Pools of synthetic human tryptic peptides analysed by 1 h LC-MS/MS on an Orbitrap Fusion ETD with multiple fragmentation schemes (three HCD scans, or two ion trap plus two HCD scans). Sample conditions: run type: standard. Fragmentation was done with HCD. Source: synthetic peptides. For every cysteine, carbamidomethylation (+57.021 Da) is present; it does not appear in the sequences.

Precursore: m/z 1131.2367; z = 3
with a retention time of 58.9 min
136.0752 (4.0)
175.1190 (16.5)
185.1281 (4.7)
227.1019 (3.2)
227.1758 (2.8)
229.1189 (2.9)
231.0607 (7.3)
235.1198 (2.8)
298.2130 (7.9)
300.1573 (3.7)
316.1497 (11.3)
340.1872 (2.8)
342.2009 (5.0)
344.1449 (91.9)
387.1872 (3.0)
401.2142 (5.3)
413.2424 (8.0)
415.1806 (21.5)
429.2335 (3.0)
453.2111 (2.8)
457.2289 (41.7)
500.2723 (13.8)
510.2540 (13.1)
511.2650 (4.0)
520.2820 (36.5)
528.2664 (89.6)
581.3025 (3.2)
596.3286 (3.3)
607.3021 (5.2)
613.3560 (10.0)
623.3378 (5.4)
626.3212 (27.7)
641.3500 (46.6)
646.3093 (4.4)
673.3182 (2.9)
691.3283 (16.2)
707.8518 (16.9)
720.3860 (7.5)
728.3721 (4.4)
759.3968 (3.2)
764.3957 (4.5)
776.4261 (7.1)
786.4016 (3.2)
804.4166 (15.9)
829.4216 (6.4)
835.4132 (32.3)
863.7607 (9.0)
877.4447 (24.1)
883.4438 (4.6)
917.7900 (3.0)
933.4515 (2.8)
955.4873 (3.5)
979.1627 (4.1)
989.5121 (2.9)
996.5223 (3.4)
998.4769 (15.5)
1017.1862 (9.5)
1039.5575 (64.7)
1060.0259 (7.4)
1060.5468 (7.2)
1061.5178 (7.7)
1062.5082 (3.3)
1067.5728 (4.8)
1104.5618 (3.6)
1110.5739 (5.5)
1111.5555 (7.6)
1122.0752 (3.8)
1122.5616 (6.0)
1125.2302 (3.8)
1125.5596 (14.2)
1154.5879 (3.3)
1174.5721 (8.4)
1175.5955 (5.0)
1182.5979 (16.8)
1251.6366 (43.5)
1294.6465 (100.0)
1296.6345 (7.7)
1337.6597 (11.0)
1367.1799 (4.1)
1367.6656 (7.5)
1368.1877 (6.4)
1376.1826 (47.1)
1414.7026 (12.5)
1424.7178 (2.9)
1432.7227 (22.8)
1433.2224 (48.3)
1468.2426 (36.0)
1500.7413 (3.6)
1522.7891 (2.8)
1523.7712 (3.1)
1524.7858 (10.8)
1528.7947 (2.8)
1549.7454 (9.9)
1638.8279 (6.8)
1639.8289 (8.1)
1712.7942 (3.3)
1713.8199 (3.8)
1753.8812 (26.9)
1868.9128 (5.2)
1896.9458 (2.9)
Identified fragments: 136.0752 Imm-Y; 175.1190 y1; 185.1281 internal-IA; 227.1019 internal-PE; 227.1758 internal-II; 229.1189 internal-DI; 231.0607 b2; 298.2130 internal-IIA; 316.1497 a3; 340.1872 internal-PEI; 342.2009 internal-DII; 344.1449 b3; 413.2424 internal-DIIA; 429.2335 a4; 453.2111 y3; 457.2289 b4; 500.2723 a5; 510.2540 b5-H2O; 520.2820 y8++; 528.2664 b5; 581.3025 y4; 607.3021 internal-PQLMH; 613.3560 a6; 623.3378 b6-H2O; 626.3212 y10++; 641.3500 b6; 707.8518 y11++; 720.3860 internal-PQLMHL; 728.3721 y5; 764.3957 y12++; 786.4016 b7-H2O; 804.4166 b7; 829.4216 y6; 877.4447 y14++; 989.5121 b17++; 1039.5575 y8; 1060.0259 y17++; 1125.2302 parent-H2O+++; 1125.5596 y18++; 1154.5879 y9; 1251.6366 y10; 1294.6465 y21++; 1367.1799 y22-H2O++; 1367.6656 y22-NH3++; 1376.1826 y22++; 1414.7026 y11; 1432.7227 y23++; 1433.2224 y23++ isotope; 1468.2426 y24++; 1524.7858 y25++; 1638.8279 b14; 1639.8289 b14 isotope; 1753.8812 y14; 1868.9128 y15
Assignment: DDIIALYPQLMHLDPEIYPDPLTFKYDR 99%
Elemental formula: C158H235N35O46S | Monoisotopic mass: 3390.6846 Da | Mass error: +1.1 ppm | Share of listed intensity explained: 77% | Bond coverage: 20 of 27 | Measured neutral mass: 3390.688 Da